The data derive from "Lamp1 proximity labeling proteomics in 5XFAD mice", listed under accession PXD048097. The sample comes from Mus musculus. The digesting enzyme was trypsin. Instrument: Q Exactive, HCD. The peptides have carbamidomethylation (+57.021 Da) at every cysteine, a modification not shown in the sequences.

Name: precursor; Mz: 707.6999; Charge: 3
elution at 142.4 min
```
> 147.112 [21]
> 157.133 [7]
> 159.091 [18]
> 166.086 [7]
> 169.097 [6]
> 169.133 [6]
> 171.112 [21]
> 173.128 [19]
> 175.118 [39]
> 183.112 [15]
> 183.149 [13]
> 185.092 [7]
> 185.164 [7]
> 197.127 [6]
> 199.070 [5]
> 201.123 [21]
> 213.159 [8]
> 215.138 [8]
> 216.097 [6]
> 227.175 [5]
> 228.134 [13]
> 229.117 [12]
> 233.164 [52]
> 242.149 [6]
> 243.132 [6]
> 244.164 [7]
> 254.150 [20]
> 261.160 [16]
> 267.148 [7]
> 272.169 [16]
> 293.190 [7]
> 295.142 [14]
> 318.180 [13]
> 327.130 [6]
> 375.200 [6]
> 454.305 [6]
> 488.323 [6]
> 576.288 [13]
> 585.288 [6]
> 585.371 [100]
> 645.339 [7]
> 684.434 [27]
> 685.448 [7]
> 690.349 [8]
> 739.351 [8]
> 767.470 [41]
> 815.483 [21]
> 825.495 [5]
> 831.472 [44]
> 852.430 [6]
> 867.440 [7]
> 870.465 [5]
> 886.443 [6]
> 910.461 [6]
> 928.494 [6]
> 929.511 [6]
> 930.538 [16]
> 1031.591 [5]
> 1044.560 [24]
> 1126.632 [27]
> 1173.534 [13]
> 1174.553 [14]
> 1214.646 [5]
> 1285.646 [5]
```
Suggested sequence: FIGAVNNMDQTVM[Oxidation]VPSLLR, 99%
Molecular formula: C92H153N25O28S2 | Monoisotopic mass: 2120.0758 Da | Mass error: +1.0 ppm | Intensity explained: 40% | Bonds covered: 9 of 18 | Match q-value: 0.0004 | Taxon: Mus musculus | Order not shown by the fragments: F1-I2, A4-Q10, S16-L18
Ion assignments: 175.12 (y1) | 488.32 (y4) | 585.37 (y5) | 293.19 (y5(2+)) | 684.43 (y6) | 831.47 (y7) | 930.54 (y8) | 1031.59 (y9) | 261.16 (b2) | 318.18 (b3) | 1173.53 (b11-H2O) | 233.16 (a2) | 228.13 (GAV internal) | 242.15 (IGA internal)